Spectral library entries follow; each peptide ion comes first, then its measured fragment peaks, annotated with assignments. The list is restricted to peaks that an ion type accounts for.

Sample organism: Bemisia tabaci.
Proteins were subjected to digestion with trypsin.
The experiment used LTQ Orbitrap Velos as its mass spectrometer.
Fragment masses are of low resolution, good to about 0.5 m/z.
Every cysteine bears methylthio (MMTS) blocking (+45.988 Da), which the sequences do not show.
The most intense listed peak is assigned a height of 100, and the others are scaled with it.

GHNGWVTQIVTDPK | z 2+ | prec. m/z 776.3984
  244.21	27% = y(2)
  524.15	8% = a(5)
  552.23	18% = b(5)
  559.29	16% = y(5)
  634.31	7% = b(6)-NH3
  651.33	23% = b(6)
  672.38	9% = y(6)
  752.49	7% = b(7)
  767.22	31% = parent-H2O++
  800.38	10% = y(7)
  880.36	7% = b(8)
  901.43	40% = y(8)
  902.46	11% = y(8) isotope
  993.40	15% = b(9)
  1000.42	40% = y(9)
  1001.44	14% = y(9) isotope
  1092.42	16% = b(10)
  1093.42	9% = b(10) isotope
  1186.52	9% = y(10)
  1193.53	6% = b(11)
  1243.48	25% = y(11)
  1244.56	18% = y(11) isotope
  1290.41	7% = b(12)-H2O
  1291.44	15% = b(12)-NH3
  1308.43	100% = b(12)
  1309.44	55% = b(12) isotope
  1357.53	40% = y(12)
  1358.61	20% = y(12) isotope
Confidence in the match: high, 99%

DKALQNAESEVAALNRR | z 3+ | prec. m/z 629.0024
  216.07	3% = a(2)
  226.09	4% = b(2)-H2O
  508.48	6% = y(9)++
  573.01	3% = y(10)++
  590.89	28% = y(16)+++
  608.47	23% = y(11)++
  665.53	24% = y(12)++
  720.69	13% = b(14)++ or y(13)-H2O++
  729.55	30% = y(13)++
  786.10	60% = y(14)++
  821.62	100% = y(15)++
Confidence in the match: high, 99%

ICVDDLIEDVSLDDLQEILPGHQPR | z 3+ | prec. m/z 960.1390
  574.28	5% = b(5)-H2O
  592.22	7% = b(5)
  691.41	26% = y(6)
  692.43	8% = y(6) isotope
  705.27	11% = b(6)
  759.58	11% = y(13)++
  804.44	10% = y(7)
  815.79	9% = y(14)++
  818.34	7% = b(7)
  859.60	40% = y(15)++
  872.85	6% = y(23)+++
  909.07	23% = y(16)++
  1022.07	11% = y(18)-H2O++
  1031.10	100% = y(18)++
  1087.69	74% = y(19)++
  1144.43	11% = y(20)++
  1161.31	5% = b(10)
  1162.58	10% = b(21)-H2O++
  1201.64	21% = y(21)++
  1259.20	42% = y(22)++
  1308.74	35% = y(23)++
  1383.26	8% = y(24)++
Confidence in the match: high, 99%